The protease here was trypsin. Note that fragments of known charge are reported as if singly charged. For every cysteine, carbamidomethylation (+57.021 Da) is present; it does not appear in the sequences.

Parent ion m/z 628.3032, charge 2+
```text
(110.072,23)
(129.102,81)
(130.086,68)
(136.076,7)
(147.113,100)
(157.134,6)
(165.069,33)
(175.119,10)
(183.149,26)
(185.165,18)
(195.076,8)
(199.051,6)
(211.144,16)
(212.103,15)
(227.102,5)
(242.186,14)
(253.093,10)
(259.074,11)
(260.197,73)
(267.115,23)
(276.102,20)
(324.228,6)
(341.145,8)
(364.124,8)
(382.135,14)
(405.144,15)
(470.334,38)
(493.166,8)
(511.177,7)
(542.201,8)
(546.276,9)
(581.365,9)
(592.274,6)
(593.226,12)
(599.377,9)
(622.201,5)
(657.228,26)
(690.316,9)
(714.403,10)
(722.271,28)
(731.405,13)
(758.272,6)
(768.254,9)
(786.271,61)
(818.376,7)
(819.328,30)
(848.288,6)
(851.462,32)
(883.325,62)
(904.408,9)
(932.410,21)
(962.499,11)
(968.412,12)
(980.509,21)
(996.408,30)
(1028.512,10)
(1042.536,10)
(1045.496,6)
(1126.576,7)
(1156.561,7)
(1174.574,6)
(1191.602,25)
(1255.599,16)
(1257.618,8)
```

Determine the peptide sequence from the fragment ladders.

Precursor: m/z 628.3032; charge: 2+; neutral mass: 1254.592 Da.

We read the y series from the C-terminus, starting from water plus a proton (19.018):
y1 147.113: +128.095 = K
y2 260.197: +113.084 = L/I
y4 470.334: +210.137 = a gap that may be L/I + P (this step gives no order)
y5 599.377: +129.043 = E
y6 714.403: +115.026 = D
y7 851.462: +137.059 = H
y8 980.509: +129.047 = E
MH+ - last y ion: 275.09 = a gap that may be M(+15.99) + Q (this step gives no order)

b-ion series, N-terminus onward, starting at 1.007 (a proton):
b2 276.102: +275.095 = a gap that may be M(+15.99) + Q (this step gives no order)
b3 405.144: +129.042 = E
b4 542.201: +137.057 = H
b5 657.228: +115.027 = D
b6 786.271: +129.043 = E
b7 883.325: +97.054 = P
b8 996.408: +113.083 = L/I
Interval from the last b ion to the full peptide (MH+ less H2O): 241.18 = a gap that may be K + L/I (this step gives no order)

Result: {275.095}EHDEPLLK, incomplete where a mass is shown. Each L may be isoleucine.

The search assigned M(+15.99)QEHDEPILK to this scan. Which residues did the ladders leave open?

M(+15.99)Q accounts for the 275.095 gap (calc. 275.094).
Total: 1254.591 Da calculated, 1254.592 Da from the precursor.

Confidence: high, 99%
Annotated peaks:
- 147.113: y1
- 129.102: y1-H2O
- 260.197: y2
- 130.086: y1-NH3
- 883.325: b7
- 786.271: b6
- 470.334: y4
- 851.462: y7
- 819.328: b7-CH4SO
- 996.408: b8
- 722.271: b6-CH4SO
- 183.149: int PI-CO
- 657.228: b5
- 110.072: Imm-H
- 980.509: y8
- 932.410: b8-CH4SO
- 276.102: b2
- 1255.599: p
- 211.144: int PI
- 212.103: b2-CH4SO
- 405.144: b3
- 382.135: int EHD
- 242.186: y2-H2O
- 968.412: a8
- 259.074: b2-NH3
- 962.499: y8-H2O
- 714.403: y6
- 253.093: int HD
- 599.377: y5
- 546.276: y9-NH3++
- 581.365: y5-H2O
- 542.201: b4
- 341.145: b3-CH4SO
- 364.124: int EHD-H2O
- 511.177: int EHDE
- 1045.496: b9-CH4SO
- 324.228: int PIL
- 758.272: a6
- 227.102: int EP